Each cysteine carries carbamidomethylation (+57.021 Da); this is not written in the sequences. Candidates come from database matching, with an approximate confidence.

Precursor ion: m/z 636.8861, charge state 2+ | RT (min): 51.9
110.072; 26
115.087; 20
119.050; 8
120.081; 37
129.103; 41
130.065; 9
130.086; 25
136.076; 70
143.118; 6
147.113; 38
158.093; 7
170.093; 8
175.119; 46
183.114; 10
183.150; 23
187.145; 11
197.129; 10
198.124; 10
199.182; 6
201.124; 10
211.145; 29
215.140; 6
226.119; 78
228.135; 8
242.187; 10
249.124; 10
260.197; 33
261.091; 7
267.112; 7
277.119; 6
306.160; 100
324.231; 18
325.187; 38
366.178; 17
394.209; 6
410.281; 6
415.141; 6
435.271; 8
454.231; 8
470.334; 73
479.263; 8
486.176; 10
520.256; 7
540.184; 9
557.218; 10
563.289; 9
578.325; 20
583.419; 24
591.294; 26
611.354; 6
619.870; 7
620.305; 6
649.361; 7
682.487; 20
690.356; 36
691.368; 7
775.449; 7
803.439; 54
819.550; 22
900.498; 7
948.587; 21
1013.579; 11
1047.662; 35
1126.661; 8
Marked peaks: 147.113 [y1+ +K]; 260.197 [y2+ +L]; 470.334 [y4+ +PL]; 583.419 [y5+ +L]; 682.487 [y6+ +V]; 819.550 [y7+ +H]; 410.281 [y7++]; 948.587 [y8+ +E]; 1047.662 [y9+ +V]; 226.119 [b2+ +PQ]; 325.187 [b3+ +V]; 454.231 [b4+ +E]; 591.294 [b5+ +H]; 690.356 [b6+ +V]; 803.439 [b7+ +L]; 900.498 [b8+ +P]; 1013.579 [b9+ +L]; 1126.661 [b10+ +L]; 129.103 [y1-H2O+]; 130.086 [y1-NH3+]; 242.187 [y2-H2O+]; 198.124 [a2+]; 775.449 [a7+]; 183.150 [LP-CO internal]; 211.145 [LP internal]; 228.135 [QV internal]; 324.231 [LPL internal]; 366.178 [VEH internal]; 479.263 [EHVL internal]; 110.072 [imm H]
Leading candidate: PQVEHVLPLLK
Est. probability: 0.99
Next best: none found
Modified residues: none
Order not shown by the fragments: P1-Q2

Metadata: Source organism: Homo sapiens. Peptide fragmentation: HCD.